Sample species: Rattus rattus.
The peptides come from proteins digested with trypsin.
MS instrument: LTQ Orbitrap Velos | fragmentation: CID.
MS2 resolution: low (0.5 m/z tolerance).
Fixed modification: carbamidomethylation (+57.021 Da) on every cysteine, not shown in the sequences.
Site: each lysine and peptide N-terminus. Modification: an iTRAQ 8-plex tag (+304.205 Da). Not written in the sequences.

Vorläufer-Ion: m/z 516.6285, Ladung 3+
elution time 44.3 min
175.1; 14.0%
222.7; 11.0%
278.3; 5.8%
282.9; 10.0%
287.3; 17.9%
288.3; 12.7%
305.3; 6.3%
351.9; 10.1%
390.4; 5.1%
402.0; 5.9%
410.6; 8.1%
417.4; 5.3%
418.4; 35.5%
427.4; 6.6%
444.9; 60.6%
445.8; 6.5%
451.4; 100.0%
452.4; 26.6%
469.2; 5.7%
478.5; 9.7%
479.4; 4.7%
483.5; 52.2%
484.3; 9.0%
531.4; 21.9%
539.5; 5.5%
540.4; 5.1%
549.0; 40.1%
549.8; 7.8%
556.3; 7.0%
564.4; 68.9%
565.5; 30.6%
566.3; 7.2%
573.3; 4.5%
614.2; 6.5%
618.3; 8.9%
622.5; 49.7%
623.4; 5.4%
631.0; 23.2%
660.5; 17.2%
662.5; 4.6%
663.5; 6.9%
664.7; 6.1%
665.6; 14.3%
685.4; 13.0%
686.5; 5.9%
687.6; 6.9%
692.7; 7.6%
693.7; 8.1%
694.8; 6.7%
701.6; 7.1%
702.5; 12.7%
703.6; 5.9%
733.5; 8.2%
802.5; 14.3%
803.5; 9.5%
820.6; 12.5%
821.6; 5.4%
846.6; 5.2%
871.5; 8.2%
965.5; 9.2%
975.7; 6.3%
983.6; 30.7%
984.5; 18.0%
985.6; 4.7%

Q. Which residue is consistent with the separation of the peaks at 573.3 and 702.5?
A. The observed gap, 129.2, agrees with the residue mass of glutamate (E), 129.0.

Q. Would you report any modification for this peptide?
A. Nope.

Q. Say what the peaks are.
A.
175.1	y1 +R
288.3	y2 +L
222.7	y3²⁺ +R
573.3	y4 +E
287.3	y4²⁺
702.5	y5 +E
351.9	y5²⁺
444.9	y7²⁺ +GE
418.4	b1 +L
531.4	b2 +L
660.5	b3 +E
846.6	b5 +GE
975.7	b6 +E
631.0	b8²⁺ +ER
687.6	b9²⁺ +L
427.4	y3-NH3
556.3	y4-NH3
685.4	y5-NH3
390.4	a1
686.5	y5-NH3 isotope
703.6	y5 isotope

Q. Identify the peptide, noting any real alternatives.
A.
1) LLEGEEERLR: 99%

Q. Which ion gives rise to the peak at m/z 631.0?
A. Peak m/z 631.0 -> b8²⁺: the first 8 residues (LLEGEEER), charge 2+.

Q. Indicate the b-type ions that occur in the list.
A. b1, b2, b3, b5, b6, b8 and b9.

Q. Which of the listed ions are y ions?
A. y1, y2, y3, y4, y5 and y7.

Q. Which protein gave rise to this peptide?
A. Prelamin-A/C (Lmna, P48679, Rattus norvegicus), residues 379 to 388; number of other genes with the same peptide: 1.